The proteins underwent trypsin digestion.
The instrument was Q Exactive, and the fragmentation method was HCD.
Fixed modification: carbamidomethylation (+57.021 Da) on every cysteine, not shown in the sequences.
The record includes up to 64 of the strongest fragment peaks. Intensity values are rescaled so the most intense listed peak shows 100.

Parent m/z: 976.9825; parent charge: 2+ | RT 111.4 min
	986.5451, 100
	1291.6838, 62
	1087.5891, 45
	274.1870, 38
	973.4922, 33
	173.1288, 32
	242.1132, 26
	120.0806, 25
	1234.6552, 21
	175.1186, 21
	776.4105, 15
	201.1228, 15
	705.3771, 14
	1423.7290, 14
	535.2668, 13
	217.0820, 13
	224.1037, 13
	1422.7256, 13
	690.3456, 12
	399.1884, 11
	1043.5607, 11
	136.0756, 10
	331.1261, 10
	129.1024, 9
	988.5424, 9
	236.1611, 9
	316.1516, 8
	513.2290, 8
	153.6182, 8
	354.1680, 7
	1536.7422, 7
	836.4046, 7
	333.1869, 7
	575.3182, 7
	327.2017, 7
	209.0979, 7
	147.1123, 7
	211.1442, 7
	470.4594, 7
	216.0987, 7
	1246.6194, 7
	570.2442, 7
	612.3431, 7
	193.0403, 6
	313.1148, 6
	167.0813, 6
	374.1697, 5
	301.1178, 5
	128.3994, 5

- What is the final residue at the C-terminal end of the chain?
  R, arginine.

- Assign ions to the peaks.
  175.1186 y1 +R | 333.1869 y3 +GT | 535.2668 y5 +AM | 705.3771 y7 +GL | 776.4105 y8 +A | 986.5451 y10 +PL | 1087.5891 y11 +T | 1234.6552 y12 +F | 1291.6838 y13 +G | 1422.7256 y14 +M | 1536.7422 y15 +N | 201.1228 b2 +SI | 316.1516 b3 +D | 399.1884 b4-H2O | 513.2290 b5-H2O | 173.1288 a2 | 211.1442 internal PL | 216.0987 internal TN | 217.0820 internal DT | 313.1148 internal DTN-H2O | 331.1261 internal DTN | 120.0806 F immonium | 1423.7290 y14 13C

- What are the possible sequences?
  SIDTNMGFTPLAGLAMGTR (0.99)

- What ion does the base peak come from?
  For m/z 986.5451, the assignment is y10: the last 10 residues (PLAGLAMGTR), charge 1+.

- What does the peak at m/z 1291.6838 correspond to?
  m/z 1291.6838 represents y13, namely the last 13 residues (GFTPLAGLAMGTR), charge 1+.

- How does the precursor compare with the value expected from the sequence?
  The mass error is +0.4 ppm, as the calculated m/z is 976.9821.